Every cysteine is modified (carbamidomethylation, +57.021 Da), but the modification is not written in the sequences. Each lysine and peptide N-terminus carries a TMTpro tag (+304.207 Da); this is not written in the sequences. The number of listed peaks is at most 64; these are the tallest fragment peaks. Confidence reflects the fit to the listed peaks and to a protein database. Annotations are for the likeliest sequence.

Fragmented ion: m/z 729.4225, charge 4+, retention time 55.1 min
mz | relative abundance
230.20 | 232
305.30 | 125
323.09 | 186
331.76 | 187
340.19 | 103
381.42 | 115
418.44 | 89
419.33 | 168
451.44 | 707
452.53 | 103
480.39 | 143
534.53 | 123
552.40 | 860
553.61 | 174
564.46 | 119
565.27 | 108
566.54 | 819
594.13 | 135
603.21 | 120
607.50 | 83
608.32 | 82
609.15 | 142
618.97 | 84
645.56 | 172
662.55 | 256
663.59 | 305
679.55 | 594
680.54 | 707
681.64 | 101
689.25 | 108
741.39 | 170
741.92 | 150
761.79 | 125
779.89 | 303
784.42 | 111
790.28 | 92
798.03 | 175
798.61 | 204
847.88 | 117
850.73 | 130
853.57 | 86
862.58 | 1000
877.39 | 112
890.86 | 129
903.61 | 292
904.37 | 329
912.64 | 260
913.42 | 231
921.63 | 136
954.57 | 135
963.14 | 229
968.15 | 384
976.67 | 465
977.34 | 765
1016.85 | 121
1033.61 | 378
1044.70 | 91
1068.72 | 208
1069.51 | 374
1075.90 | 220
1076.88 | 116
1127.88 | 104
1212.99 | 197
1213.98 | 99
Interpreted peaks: 552.40 [y2], 566.54 [b2], 451.44 [y1], 680.54 [y3], 679.55 [b3], 976.67 [b6 or b15++], 779.89 [y4], 912.64 [b14++], 662.55 [b3-NH3 or y3-H2O], 1075.90 [b7], 1068.72 [b17++], 1212.99 [b8], 798.03 [b12++], 741.39 [b11++], 419.33 [b1], 850.73 [y5], 534.53 [y2-H2O], 1076.88 [b7 iso1], 452.53 [y1 iso1], 681.64 [y3 iso1], 1213.98 [b8 iso1]
Likeliest peptide: NFLPTVVHPGDLQTQLAVQTK (almost certain, 99%)
Modified residues: only the fixed ones
Chemical formula: C120[13C]14H218N30[15N]4O37
Precursor mass error: +1.2 ppm
Explained intensity: 44%
Bonds covered: 13 of 20
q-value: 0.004
Organism: Mus musculus
Neutral mass: 2913.661 Da
Termini: one end was not made by the enzyme
Residues whose order the peaks leave open: P4-V7, P9-D11, Q13-T14, Q15-L16

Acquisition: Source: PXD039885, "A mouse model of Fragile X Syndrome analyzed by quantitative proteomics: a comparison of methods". Sample from Mus musculus. The sample: material: cerebellum; tmt mix: wild type and Fmr1 knockout. The digesting enzyme was trypsin. Peptides were fragmented with HCD and the spectra were recorded on Orbitrap Eclipse. Fragment tolerance: 0.5 m/z.